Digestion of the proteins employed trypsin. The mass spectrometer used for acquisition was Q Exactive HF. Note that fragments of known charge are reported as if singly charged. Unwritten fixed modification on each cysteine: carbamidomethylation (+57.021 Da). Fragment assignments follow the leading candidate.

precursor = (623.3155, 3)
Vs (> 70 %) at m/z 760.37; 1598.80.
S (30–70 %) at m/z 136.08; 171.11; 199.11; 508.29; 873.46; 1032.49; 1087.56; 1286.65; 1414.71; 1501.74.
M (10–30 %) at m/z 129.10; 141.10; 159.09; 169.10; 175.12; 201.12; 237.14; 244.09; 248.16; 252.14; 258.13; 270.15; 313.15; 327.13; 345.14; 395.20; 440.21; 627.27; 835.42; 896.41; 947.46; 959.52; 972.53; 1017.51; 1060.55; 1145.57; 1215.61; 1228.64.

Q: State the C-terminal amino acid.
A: Residue: arginine (R).

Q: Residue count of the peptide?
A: It has 18 residues.

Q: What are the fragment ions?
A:
  175.12 y1+
  395.20 y3+
  508.29 y4+
  760.37 y6+
  873.46 y7+
  972.53 y8+
  1087.56 y9+
  1215.61 y10+
  1286.65 y11+
  1414.71 y13+
  1501.74 y14+
  1598.80 y15+
  835.42 y16++
  199.11 b2+
  270.15 b3+
  896.41 b10+
  252.14 b3-H2O+
  171.11 a2+
  141.10 internal-PA-CO
  169.10 internal-PA
  244.09 internal-QD
  313.15 internal-APSG
  136.08 imm. Y

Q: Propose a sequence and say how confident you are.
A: TPAPSGAAQDVIHDIGYR
Assignment confidence: firm, 99%

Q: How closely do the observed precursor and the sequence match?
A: By calculation the m/z is 623.3148, which means an error of +1.2 ppm.

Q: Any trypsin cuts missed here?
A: No.

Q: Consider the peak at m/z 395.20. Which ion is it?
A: The peak at m/z 395.20 belongs to y3+, i.e. the last 3 residues (GYR), charge 1+.